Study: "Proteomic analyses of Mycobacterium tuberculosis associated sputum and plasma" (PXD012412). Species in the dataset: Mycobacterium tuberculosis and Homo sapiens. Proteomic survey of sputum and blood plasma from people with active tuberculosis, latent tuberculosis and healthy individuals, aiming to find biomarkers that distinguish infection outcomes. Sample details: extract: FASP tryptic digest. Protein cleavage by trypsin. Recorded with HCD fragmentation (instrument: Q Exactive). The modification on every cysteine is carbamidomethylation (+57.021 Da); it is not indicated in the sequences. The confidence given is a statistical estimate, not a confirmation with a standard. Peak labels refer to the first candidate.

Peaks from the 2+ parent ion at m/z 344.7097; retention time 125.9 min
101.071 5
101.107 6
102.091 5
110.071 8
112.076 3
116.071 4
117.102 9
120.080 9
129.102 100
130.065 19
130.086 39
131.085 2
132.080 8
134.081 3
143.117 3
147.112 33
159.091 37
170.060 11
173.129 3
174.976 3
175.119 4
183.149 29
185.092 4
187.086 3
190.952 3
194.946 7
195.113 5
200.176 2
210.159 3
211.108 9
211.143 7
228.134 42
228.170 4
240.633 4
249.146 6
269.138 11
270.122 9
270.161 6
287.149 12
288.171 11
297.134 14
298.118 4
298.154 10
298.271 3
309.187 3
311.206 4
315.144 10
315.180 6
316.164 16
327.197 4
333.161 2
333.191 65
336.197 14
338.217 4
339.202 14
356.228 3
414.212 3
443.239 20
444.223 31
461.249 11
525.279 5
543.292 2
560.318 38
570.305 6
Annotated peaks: y1 (175.119); y3 (333.191); y5 (461.249); y6 (560.318); b2 (228.170); b4 (356.228); y3-H2O (315.180); y3-NH3 (316.164); y5-H2O (443.239); y5-NH3 (444.223); y6-NH3 (543.292); b2-H2O (210.159); b2-NH3 (211.143); b4-H2O (338.217); b4-NH3 (339.202); a1 (101.107); a2 (200.176); precursor-NH3^2 (336.197); int VAG (228.134)
Likeliest peptide: KVAGASR [fair, 65%]; KVGSAAR [speculative, 15%]; another sequence or form [speculative, 20%]